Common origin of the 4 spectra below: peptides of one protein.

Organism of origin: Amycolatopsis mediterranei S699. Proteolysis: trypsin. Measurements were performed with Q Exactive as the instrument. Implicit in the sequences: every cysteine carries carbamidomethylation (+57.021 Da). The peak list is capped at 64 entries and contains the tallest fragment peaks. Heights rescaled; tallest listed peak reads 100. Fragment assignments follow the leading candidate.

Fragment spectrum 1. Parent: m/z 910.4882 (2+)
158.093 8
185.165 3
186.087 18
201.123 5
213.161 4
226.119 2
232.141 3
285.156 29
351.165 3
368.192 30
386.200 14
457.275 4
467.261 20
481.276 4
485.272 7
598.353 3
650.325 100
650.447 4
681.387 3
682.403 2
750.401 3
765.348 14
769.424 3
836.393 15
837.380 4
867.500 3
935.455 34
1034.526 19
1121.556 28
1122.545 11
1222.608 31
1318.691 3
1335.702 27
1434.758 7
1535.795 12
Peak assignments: {"y2": 232.14, "y6": 650.33, "y7": 765.35, "y8": 836.39, "y9": 935.46, "y10": 1034.53, "y11": 1121.56, "y12": 1222.61, "y13": 1335.70, "y14": 1434.76, "y15": 1535.80, "b2": 186.09, "b3": 285.16, "b4": 386.20, "b5": 485.27, "b6": 598.35, "b4-18": 368.19, "b5-18": 467.26, "b7-18": 681.39, "b9-18": 867.50, "a2": 158.09, "a5": 457.28, "int VL-28": 185.17, "int VT": 201.12, "int VL": 213.16}
Interpretation: NAVTVLTSVVADPTGYGR, 90%

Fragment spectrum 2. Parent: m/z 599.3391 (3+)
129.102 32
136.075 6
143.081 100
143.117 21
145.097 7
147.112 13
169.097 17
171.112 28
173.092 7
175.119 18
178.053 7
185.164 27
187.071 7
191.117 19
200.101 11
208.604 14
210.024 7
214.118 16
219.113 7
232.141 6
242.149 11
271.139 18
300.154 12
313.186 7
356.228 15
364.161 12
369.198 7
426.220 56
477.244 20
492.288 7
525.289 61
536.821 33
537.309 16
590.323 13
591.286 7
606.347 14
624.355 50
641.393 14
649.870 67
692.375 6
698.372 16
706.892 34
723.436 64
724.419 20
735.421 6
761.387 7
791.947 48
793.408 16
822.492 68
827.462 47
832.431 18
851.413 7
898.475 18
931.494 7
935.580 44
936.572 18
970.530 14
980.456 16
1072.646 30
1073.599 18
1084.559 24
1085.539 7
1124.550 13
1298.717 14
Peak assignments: {"y1": 175.12, "y2": 232.14, "y3": 369.20, "y4": 426.22, "y5": 525.29, "y6": 624.36, "y8": 822.49, "y9": 935.58, "y10": 1072.65, "y10^2": 536.82, "y12^2": 649.87, "y13^2": 706.89, "y15^2": 791.95, "y16^2": 827.46, "b2": 143.08, "b3": 214.12, "b4": 271.14, "y13-17^2": 698.37, "int GL-28": 143.12, "int GL": 171.11, "int AAG": 200.10, "int AGL": 242.15, "int AAGL": 313.19, "int PEH": 364.16, "int PEHL": 477.24}
Interpretation: AAAGLNPEHLVVVVGHGR, 99%

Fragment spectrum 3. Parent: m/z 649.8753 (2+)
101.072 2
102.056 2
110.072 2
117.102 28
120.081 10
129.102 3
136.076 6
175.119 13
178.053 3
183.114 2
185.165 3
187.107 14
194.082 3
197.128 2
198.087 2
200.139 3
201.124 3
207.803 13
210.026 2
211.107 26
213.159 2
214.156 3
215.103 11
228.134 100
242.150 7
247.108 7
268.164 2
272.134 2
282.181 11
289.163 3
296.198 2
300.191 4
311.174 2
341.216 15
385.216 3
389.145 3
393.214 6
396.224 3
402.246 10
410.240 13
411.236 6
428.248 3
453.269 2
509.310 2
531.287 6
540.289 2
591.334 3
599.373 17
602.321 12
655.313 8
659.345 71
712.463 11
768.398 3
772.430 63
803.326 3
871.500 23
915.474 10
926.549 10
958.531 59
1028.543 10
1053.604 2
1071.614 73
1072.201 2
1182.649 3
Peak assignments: {"y1": 175.12, "y2": 289.16, "y3": 402.25, "y4": 531.29, "y5": 602.32, "y6": 659.35, "y7": 772.43, "y8": 871.50, "y9": 958.53, "y10": 1071.61, "b2": 228.13, "b3": 341.22, "b4": 428.25, "y2-17": 272.13, "y3-17": 385.22, "y10-18": 1053.60, "y11-17": 1182.65, "y11-18^2": 591.33, "b2-17": 211.11, "b4-18": 410.24, "b5-18": 509.31, "a2": 200.14, "int LS-18": 183.11, "int VL-28": 185.17, "int SV": 187.11, "int LS": 201.12, "int VL": 213.16, "int QL-28": 214.16, "int QL": 242.15, "int LSV-18": 282.18, "int LSV": 300.19, "Imm-Q": 101.07, "Imm-E": 102.06}
Interpretation: VQLSVLGAELNR, 99%

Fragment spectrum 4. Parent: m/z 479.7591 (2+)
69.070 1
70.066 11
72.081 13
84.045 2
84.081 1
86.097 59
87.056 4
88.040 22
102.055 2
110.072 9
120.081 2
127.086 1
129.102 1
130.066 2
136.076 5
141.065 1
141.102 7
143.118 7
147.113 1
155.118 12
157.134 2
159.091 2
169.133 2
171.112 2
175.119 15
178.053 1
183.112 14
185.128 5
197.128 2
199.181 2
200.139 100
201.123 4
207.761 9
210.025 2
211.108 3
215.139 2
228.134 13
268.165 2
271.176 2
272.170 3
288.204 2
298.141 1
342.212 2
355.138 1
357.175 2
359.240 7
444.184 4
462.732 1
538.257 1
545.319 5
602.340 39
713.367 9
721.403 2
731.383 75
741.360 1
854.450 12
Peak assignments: {"y1": 175.12, "y2": 288.20, "y3": 359.24, "y4": 545.32, "y5": 602.34, "y6": 731.38, "b2": 228.13, "b3": 357.18, "y2-17": 271.18, "y3-17": 342.21, "y6-18": 713.37, "b2-17": 211.11, "a1": 87.06, "a2": 200.14, "int AI-28": 157.13, "int AI": 185.13, "int EGWA": 444.18, "Imm-E-18": 84.05, "Imm-L/I": 86.10, "Imm-E": 102.06, "Imm-W": 159.09}
Interpretation: NIEGWAIR, 99%

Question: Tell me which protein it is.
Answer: Bifunctional protein GlmU (glmU, A0A9R0P624).

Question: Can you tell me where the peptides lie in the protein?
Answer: AAAGLNPEHLVVVVGHGR (41-58), NAVTVLTSVVADPTGYGR (133-150), VQLSVLGAELNR (240-251), NIEGWAIR (454-461).

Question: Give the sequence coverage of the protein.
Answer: Out of 490 residues, 56; that is 11%.